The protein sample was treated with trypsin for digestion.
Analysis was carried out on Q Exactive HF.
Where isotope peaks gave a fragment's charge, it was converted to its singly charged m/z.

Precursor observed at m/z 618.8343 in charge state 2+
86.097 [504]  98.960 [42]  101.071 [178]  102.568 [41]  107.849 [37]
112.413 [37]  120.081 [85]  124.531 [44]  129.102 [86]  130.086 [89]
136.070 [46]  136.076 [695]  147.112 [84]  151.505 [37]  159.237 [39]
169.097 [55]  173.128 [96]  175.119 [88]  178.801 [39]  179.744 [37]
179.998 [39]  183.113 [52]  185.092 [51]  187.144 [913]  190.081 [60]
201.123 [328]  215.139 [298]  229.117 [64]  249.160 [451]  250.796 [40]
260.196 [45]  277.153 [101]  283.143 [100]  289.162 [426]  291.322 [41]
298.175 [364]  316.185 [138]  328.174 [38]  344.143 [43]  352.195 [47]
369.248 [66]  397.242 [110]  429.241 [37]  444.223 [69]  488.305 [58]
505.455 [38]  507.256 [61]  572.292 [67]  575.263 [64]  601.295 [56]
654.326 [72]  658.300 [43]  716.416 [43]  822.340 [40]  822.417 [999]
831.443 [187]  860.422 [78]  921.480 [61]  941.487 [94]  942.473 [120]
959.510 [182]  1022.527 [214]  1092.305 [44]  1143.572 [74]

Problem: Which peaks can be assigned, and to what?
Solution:
| m/z | ion |
|---|---|
| 822.417 | y7 |
| 187.144 | a2 |
| 86.097 | L/I immonium |
| 298.175 | b3-H2O |
| 201.123 | int(TV) |
| 215.139 | b2 |
| 1022.527 | y9 |
| 101.071 | Q immonium |
| 316.185 | b3 |
| 397.242 | b4-H2O |
| 173.128 | int(TV-CO) |
| 130.086 | y1-NH3 |
| 129.102 | y1-H2O |
| 120.081 | F immonium |
| 147.112 | y1 |
| 654.326 | y5 |
| 444.223 | int(PAFQ) |
| 575.263 | int(PAFQM) |
| 507.256 | y4 |
| 921.480 | y8 |
| 169.097 | int(PA) |
| 183.113 | int(TV-H2O) |

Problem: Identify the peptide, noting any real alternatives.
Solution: TITVPAFQMTK
Assignment confidence: almost certain

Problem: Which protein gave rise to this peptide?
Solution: Uncharacterized protein (NVIE_016740, A0A060HS03), residues 636 to 646.

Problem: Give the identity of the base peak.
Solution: m/z 822.417 is identified as y7, representing the last 7 residues (PAFQMTK), charge 1+.

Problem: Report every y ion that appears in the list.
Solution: y1, y4, y5, y7, y8 and y9.

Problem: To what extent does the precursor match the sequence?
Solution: Theoretical m/z 618.8365; mass error -3.5 ppm.